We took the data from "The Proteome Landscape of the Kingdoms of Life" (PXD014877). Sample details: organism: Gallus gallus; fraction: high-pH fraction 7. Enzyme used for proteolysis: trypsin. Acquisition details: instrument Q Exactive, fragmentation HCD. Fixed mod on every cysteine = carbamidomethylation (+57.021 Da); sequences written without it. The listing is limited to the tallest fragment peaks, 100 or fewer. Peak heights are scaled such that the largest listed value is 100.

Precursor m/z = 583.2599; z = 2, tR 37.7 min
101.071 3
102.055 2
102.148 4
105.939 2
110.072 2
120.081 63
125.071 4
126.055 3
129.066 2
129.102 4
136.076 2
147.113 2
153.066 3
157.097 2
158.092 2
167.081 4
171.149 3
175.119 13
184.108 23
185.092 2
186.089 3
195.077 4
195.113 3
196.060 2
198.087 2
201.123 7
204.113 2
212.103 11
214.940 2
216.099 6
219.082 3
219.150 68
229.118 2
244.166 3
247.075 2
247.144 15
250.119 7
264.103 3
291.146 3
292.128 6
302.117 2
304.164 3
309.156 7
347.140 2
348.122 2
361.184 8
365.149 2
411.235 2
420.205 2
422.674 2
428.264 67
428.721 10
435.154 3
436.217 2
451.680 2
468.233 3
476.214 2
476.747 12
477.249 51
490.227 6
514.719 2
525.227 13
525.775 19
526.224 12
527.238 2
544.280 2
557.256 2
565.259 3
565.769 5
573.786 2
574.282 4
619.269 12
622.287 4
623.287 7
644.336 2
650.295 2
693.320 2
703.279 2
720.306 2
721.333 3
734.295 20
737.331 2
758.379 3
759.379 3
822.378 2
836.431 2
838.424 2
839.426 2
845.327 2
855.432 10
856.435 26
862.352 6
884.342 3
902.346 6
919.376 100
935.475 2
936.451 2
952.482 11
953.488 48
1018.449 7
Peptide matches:
#1 FVGQDEEGER (prob. 0.99)
Modified residues: none
Molecular formula: C48H72N14O20
Share of listed intensity explained: 40%
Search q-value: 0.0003
From protein: CTP synthase (CTPS1, A0A8V0YQ26)
Neutral mass: 1164.505 Da
Residues whose order the peaks leave open: none
Marked peaks: 175.12 = y1, 361.18 = y3, 490.23 = y4, 619.27 = y5, 734.30 = y6, 919.38 = y8, 1018.45 = y9, 247.14 = b2, 304.16 = b3, 862.35 = b8, 158.09 = y1-NH3, 422.67 = y7-H2O^2+, 902.35 = y8-NH3, 451.68 = y8-NH3^2+, 845.33 = b8-NH3, 219.15 = a2, 101.07 = imm Q, 102.06 = imm E, 120.08 = imm F
Further peaks fit a co-eluting peptide: NPPPNTDPGVR, 2+, precursor 582.29. Ions: 212.10 = b2, 309.16 = b3, 428.26 = y4, 644.34 = y6, 758.38 = y7, 855.43 = y8, 952.48 = y9